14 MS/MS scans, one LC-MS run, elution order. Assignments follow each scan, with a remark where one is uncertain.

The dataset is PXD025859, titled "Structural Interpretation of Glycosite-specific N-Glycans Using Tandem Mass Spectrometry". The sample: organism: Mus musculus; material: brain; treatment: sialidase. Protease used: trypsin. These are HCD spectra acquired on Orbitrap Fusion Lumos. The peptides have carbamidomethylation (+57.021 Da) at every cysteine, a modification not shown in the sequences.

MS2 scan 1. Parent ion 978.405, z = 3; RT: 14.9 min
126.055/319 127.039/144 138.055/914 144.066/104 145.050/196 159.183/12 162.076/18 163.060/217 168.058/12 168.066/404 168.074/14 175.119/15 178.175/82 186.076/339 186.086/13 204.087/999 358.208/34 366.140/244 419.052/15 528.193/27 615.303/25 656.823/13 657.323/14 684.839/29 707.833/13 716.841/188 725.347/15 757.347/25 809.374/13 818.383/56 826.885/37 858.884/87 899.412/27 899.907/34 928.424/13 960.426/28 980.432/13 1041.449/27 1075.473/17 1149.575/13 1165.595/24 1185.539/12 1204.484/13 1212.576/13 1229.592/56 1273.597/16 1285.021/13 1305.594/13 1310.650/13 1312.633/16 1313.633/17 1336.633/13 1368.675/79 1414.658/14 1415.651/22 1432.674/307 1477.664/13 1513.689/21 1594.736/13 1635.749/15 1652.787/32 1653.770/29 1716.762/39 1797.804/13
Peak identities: none made
Peptide call: not identified
Neutral mass: 2932.193 Da

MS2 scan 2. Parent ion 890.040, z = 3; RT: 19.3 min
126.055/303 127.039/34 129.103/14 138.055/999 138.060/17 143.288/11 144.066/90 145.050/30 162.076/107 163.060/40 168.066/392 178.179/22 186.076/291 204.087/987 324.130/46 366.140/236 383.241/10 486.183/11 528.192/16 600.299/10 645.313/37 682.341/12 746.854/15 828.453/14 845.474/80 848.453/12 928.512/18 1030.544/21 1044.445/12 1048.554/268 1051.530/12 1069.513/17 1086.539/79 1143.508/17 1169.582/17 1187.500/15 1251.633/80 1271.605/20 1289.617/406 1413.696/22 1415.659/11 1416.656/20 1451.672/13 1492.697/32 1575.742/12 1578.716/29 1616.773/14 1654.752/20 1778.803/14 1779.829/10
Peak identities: none made
Peptide call: no peptide assigned
Neutral mass: 2667.098 Da

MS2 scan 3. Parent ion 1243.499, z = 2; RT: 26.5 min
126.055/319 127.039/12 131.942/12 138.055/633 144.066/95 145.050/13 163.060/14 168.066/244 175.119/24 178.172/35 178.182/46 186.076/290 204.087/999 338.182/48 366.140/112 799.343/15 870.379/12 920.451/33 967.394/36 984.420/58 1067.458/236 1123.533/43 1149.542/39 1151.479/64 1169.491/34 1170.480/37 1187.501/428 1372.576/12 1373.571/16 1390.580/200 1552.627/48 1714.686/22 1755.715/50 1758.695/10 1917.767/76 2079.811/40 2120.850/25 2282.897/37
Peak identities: y1 (175.12); y2 (338.18); y6 (799.34); y7 (870.38); oxonium HexNAc fragment (138.06); oxonium HexNAc fragment (144.07); oxonium HexNAc-2H2O (168.07); oxonium HexNAc-H2O (186.08); oxonium HexNAc (204.09); oxonium HexHexNAc (366.14); Y0 (984.42); Y1 (1187.50); Y2 (1390.58); Y3 (1552.63); Y4 (1714.69)
Peptide call: N[Glycan:HexNAc5Hex3]ASNMEYR 0.90
Calculated monoisotopic mass: 2484.9684 Da
Bond coverage: 4 of 7
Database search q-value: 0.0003
Neutral mass: 2484.983 Da

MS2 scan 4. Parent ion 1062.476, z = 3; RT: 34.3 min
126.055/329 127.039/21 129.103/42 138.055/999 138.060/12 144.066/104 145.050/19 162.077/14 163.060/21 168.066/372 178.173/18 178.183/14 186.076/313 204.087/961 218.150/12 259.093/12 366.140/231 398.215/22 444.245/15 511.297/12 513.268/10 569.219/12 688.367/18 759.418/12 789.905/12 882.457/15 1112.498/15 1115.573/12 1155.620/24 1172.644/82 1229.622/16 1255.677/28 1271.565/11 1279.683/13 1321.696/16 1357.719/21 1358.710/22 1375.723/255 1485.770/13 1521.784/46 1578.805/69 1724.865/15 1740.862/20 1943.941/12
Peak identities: y3 (398.22); y4 (511.30); y6 (759.42); y1-H2O (129.10); oxonium HexNAc fragment (138.06); oxonium HexNAc fragment (144.07); oxonium HexNAc-2H2O (168.07); oxonium HexNAc-H2O (186.08); oxonium HexNAc (204.09); oxonium HexHexNAc (366.14); Y1++ (688.37); Y2++ (789.91); Y0 (1172.64); Y1 (1375.72); Y1+Fuc (1521.78); Y2 (1578.81); Y2+Fuc (1724.87); Y3 (1740.86)
Peptide call: LVNSTFLHNK carrying about 2013 Da of N-glycan of unsettled composition 0.90
Neutral mass: 3184.406 Da

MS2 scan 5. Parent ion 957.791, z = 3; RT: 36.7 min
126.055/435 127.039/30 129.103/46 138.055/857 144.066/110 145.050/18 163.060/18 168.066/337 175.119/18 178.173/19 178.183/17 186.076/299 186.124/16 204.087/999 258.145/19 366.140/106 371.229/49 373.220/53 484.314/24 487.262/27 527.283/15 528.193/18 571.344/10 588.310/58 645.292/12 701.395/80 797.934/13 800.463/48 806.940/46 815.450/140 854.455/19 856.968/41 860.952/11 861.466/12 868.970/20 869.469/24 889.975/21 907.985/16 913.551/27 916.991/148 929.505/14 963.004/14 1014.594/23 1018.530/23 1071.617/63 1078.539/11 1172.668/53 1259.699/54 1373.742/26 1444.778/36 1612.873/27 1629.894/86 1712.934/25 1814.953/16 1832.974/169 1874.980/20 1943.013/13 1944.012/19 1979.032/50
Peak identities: y1 (175.12); y3 (373.22); y4 (487.26); y5 (588.31); y6 (701.40); y7 (800.46); y8 (913.55); y9 (1014.59); y10 (1071.62); y11 (1172.67); y12 (1259.70); y13 (1373.74); y14 (1444.78); b2 (186.12); b10 (929.51); oxonium HexNAc fragment (138.06); oxonium HexNAc fragment (144.07); oxonium HexNAc-2H2O (168.07); oxonium HexNAc-H2O (186.08); oxonium HexNAc (204.09); oxonium HexHexNAc (366.14); oxonium Hex2HexNAc (528.19); Y0++ (815.45); Y1++ (916.99); Y2++ (1018.53); Y0 (1629.89); Y1 (1832.97); Y1+Fuc (1979.03); internal-GTLV (371.23)
Peptide call: GKAN[Glycan:HexNAc3Hex3Fuc1]STGTLVITNPTR 0.90
Calculated monoisotopic mass: 2870.3391 Da
Bond coverage: 13 of 15
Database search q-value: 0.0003
Neutral mass: 2870.351 Da

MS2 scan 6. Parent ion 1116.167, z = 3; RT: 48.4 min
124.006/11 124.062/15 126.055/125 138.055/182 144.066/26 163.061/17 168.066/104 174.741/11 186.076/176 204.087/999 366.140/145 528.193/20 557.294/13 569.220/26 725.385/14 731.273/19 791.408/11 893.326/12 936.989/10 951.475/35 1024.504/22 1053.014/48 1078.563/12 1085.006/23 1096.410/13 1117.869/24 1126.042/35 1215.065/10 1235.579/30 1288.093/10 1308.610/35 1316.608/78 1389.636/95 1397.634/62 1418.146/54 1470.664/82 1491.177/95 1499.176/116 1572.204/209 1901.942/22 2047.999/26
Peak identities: none made
Peptide call: unassigned
Neutral mass: 3345.479 Da

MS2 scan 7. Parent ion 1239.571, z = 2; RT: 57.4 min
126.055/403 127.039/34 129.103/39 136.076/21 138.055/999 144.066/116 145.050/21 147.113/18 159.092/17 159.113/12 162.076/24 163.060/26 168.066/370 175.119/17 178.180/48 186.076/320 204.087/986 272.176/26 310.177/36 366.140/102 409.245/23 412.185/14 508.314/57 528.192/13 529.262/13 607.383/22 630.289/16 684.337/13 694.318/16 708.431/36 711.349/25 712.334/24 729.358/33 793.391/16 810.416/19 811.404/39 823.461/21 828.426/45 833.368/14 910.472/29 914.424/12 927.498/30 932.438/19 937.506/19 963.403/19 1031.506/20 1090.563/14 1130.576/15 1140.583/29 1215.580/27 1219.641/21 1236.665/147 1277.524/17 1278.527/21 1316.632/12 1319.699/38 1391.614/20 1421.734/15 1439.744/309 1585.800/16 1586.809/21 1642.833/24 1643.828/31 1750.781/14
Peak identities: y1 (147.11); y2 (310.18); y3 (409.25); y4 (508.31); y5 (607.38); y6 (708.43); y7 (823.46); y8 (937.51); b5 (630.29); b6 (729.36); b7 (828.43); b8 (927.50); b9 (1090.56); y1-H2O (129.10); b6-H2O (711.35); b6-NH3 (712.33); b7-H2O (810.42); b7-NH3 (811.40); b8-NH3 (910.47); a2 (272.18); oxonium HexNAc fragment (138.06); oxonium HexNAc fragment (144.07); oxonium HexNAc-2H2O (168.07); oxonium HexNAc-H2O (186.08); oxonium HexNAc (204.09); oxonium HexHexNAc (366.14); oxonium Hex2HexNAc (528.19); Y0 (1236.67); Y1 (1439.74); Y1+Fuc (1585.80); Y2 (1642.83); imm(Y) (136.08); imm(W) (159.09); Y1+Fuc isotope (1586.81); Y2 isotope (1643.83)
Peptide call: WIN[Glycan:HexNAc3Hex3Fuc1]DTVVVYK 0.90
Calculated monoisotopic mass: 2477.1095 Da
Bond coverage: 8 of 9
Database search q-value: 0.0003
Neutral mass: 2477.127 Da

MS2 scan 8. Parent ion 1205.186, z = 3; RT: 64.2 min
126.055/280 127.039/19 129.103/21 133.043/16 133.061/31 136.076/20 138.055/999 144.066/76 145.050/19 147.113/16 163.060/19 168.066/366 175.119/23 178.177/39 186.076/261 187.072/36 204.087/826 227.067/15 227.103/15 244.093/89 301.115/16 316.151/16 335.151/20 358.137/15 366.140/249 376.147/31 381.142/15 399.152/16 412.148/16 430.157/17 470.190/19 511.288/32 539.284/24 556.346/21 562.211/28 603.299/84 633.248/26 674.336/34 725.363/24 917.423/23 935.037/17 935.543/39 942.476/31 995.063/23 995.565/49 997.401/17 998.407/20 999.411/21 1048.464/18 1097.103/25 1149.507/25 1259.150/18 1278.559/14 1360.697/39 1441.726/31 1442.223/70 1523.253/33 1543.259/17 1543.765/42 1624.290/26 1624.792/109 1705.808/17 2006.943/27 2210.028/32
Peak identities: y1 (147.11); y5 (603.30); y6 (674.34); y8 (917.42); y9 (1048.46); y10 (1149.51); y11 (1278.56); y1-H2O (129.10); oxonium HexNAc fragment (138.06); oxonium HexNAc fragment (144.07); oxonium HexNAc-2H2O (168.07); oxonium HexNAc-H2O (186.08); oxonium HexNAc (204.09); oxonium HexHexNAc (366.14); Y0 (2006.94); Y1 (2210.03); internal-PE (227.10); internal-NE (244.09)
Peptide call: AVISMLNETMNEAPEETK carrying about 1607 Da of N-glycan of unsettled composition 0.90
Neutral mass: 3612.536 Da

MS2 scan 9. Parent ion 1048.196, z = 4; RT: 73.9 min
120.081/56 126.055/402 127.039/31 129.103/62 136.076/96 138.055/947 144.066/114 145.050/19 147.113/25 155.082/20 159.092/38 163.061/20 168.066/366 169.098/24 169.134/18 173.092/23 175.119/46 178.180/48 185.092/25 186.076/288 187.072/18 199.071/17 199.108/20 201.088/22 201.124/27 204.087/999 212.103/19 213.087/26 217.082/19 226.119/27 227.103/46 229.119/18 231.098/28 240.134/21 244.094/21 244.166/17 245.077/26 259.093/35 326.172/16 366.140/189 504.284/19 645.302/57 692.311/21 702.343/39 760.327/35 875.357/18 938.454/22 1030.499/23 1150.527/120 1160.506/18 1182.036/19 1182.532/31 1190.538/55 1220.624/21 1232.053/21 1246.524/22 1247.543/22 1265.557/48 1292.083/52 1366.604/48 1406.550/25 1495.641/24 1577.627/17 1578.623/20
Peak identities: y1 (175.12); y5 (645.30); y6 (760.33); y7 (875.36); y11 (1246.52); y12 (1406.55); y14 (1577.63); b4 (504.28); oxonium HexNAc fragment (138.06); oxonium HexNAc fragment (144.07); oxonium HexNAc-2H2O (168.07); oxonium HexNAc-H2O (186.08); oxonium HexNAc (204.09); oxonium HexHexNAc (366.14); Y0++ (1190.54); Y1++ (1292.08); internal-LD-CO (201.12); internal-LD (229.12); imm(F) (120.08); imm(Y) (136.08); imm(W) (159.09); y14 isotope (1578.62)
Peptide call: FKLDWLGNCSGLNDDSYGYR carrying about 1810 Da of N-glycan of unsettled composition 0.90
Neutral mass: 4188.755 Da

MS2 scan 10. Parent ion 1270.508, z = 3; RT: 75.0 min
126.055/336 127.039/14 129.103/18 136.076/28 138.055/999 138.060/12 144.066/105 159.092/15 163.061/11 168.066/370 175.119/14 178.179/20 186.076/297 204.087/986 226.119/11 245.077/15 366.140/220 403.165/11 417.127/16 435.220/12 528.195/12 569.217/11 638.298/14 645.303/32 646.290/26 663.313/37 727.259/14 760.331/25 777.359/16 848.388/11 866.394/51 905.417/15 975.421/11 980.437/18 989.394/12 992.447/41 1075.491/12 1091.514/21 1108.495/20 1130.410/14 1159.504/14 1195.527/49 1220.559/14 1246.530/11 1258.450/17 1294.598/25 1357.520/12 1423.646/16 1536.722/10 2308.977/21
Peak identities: y4 (435.22); y6 (663.31); y7 (777.36); y8 (848.39); y9 (905.42); y10 (992.45); y1-H2O (129.10); y6-H2O (645.30); y6-NH3 (646.29); y7-NH3 (760.33); y10-NH3 (975.42); b3-H2O (226.12); oxonium HexNAc fragment (138.06); oxonium HexNAc fragment (144.07); oxonium HexNAc-2H2O (168.07); oxonium HexNAc-H2O (186.08); oxonium HexNAc (204.09); oxonium HexHexNAc (366.14); oxonium Hex2HexNAc (528.20); Y0 (1091.51); Y1 (1294.60); internal-PMSS (403.17)
Peptide call: VSGANPMSSN[Glycan:HexNAc7Hex8]K 0.90
Calculated monoisotopic mass: 3808.4859 Da
Bond coverage: 6 of 10
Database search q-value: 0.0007
Neutral mass: 3808.502 Da

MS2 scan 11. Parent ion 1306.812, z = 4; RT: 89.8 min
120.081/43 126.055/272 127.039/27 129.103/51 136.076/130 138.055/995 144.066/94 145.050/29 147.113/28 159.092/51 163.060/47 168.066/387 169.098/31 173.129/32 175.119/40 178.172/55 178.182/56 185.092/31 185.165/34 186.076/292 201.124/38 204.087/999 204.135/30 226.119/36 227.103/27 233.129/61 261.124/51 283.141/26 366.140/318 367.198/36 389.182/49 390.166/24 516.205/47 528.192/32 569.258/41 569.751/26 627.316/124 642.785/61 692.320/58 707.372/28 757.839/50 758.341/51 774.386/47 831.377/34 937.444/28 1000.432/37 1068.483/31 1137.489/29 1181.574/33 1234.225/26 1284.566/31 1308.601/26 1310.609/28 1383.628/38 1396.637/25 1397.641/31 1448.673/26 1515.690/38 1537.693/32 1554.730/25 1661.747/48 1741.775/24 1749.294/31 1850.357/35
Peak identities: none made
Peptide call: no confident match
Neutral mass: 5223.219 Da

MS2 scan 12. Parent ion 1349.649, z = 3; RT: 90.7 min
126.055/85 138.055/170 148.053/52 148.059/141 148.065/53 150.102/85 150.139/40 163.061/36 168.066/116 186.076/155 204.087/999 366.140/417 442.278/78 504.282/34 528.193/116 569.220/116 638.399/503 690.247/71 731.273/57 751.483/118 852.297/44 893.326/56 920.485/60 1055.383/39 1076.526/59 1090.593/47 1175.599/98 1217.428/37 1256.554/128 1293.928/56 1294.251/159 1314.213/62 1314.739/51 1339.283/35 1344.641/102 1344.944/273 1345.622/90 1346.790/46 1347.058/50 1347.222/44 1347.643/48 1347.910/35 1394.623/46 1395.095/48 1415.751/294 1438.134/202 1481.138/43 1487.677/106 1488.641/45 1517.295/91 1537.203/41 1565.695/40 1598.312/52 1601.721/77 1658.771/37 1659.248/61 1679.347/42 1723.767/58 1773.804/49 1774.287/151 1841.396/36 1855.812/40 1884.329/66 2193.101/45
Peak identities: none made
Peptide call: not identified
Neutral mass: 4045.925 Da

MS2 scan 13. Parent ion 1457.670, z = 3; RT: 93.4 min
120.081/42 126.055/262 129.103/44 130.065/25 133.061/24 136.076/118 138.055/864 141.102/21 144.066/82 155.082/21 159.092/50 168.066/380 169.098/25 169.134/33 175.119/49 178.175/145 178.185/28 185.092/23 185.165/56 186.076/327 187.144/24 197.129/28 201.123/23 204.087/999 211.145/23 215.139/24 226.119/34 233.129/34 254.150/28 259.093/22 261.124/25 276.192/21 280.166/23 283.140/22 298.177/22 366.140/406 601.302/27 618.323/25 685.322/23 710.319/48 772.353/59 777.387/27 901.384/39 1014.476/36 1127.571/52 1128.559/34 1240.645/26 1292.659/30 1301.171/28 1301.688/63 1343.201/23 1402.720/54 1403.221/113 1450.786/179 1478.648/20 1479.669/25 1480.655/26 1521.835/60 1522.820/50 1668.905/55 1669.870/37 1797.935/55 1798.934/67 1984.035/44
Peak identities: y1 (175.12); y6 (685.32); y7 (772.35); y8 (901.38); y9 (1014.48); y10 (1127.57); y11 (1240.65); y13 (1450.79); y14 (1521.84); y15 (1668.91); y16 (1797.94); y18 (1984.04); b6 (618.32); b2-H2O (155.08); b3-H2O (226.12); b6-NH3 (601.30); oxonium HexNAc fragment (138.06); oxonium HexNAc fragment (144.07); oxonium HexNAc-2H2O (168.07); oxonium HexNAc-H2O (186.08); oxonium HexNAc (204.09); oxonium HexHexNAc (366.14); Y0++ (1301.17); Y1++ (1402.72); internal-AP-CO (141.10); internal-AP (169.10); internal-LS (201.12); internal-PI (211.15); imm(F) (120.08); Y1++ isotope (1403.22); y16 isotope (1798.93)
Peptide call: ATAFNLSVEFAPIILLESHCAAAR, glycosylated (about 1769 Da of glycan, composition uncertain), taking the precursor as the M+1 isotope peak 0.90
Neutral mass: 4369.988 Da

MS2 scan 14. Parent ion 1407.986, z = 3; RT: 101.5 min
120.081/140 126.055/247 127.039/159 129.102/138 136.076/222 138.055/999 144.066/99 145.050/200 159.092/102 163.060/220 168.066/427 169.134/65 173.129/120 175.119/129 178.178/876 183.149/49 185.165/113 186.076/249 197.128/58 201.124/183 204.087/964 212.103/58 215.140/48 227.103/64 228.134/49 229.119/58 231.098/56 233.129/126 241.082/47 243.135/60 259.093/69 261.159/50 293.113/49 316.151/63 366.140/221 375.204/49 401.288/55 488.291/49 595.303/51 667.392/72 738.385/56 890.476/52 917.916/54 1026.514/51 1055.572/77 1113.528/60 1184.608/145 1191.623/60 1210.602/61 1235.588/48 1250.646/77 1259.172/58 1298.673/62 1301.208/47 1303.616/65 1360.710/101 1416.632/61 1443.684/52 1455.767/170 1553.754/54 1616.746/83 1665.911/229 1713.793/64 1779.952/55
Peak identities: y1 (175.12); y3 (401.29); y5 (667.39); y9 (1055.57); y10 (1184.61); y13 (1455.77); y15 (1665.91); y16 (1779.95); y16++ (890.48); b2 (261.16); b3 (375.20); b4 (488.29); b6 (738.39); oxonium HexNAc fragment (138.06); oxonium HexNAc fragment (144.07); oxonium HexNAc-2H2O (168.07); oxonium HexNAc-H2O (186.08); oxonium HexNAc (204.09); oxonium HexHexNAc (366.14); Y0++ (1259.17); Y1++ (1360.71); internal-LS-CO (173.13); internal-TI-H2O (197.13); internal-LS (201.12); internal-NP (212.10); internal-TI (215.14); internal-LN (228.13); internal-IE (243.14); imm(F) (120.08); imm(Y) (136.08)
Peptide call: FLN[Glycan:HexNAc6Hex3]LSYNPIGTIEGSMLHELLR 0.90
Calculated monoisotopic mass: 4220.9444 Da
Bond coverage: 11 of 21
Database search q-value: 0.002
Neutral mass: 4220.936 Da